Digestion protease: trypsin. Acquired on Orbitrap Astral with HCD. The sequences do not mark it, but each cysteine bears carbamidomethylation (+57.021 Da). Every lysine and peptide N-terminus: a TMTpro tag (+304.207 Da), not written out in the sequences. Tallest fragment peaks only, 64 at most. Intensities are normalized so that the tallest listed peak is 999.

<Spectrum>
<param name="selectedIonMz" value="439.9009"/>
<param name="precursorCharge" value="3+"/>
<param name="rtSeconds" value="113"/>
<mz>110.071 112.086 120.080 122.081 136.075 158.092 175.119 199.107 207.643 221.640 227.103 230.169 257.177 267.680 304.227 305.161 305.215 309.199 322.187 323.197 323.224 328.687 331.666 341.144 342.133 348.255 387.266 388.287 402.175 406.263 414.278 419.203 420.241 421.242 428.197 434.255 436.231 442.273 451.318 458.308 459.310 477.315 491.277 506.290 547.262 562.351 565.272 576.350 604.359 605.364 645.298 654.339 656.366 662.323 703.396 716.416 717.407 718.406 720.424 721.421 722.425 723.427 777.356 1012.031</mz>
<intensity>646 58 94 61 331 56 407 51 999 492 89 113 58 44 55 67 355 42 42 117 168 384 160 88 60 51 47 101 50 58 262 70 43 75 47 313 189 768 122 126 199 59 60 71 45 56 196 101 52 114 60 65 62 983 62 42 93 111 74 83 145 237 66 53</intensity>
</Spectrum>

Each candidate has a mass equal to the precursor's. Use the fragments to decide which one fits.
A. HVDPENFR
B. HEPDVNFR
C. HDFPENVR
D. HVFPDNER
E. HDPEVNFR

A, sequence HVDPENFR. Count the b and y ions that match: 11 for A, 5 for B, 3 for C, 4 for D and 5 for E.

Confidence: almost certain, 99%
Assigned peaks: 110.071 is immonium H, 112.086 is immonium R-NH3, 120.080 is immonium F, 158.092 is y1-NH3, 175.119 is y1, 199.107 is int. PE-CO, 221.640 is b1^2, 227.103 is int. PE, 305.161 is y2-NH3, 305.215 is intact tag, 322.187 is y2, 328.687 is b3^2, 331.666 is y5^2, 341.144 is int. PEN, 414.278 is a1, 419.203 is y3-NH3, 436.231 is y3, 442.273 is b1, 547.262 is y4-H2O, 565.272 is y4, 645.298 is y5-NH3, 656.366 is b3, 662.323 is y5, 777.356 is y6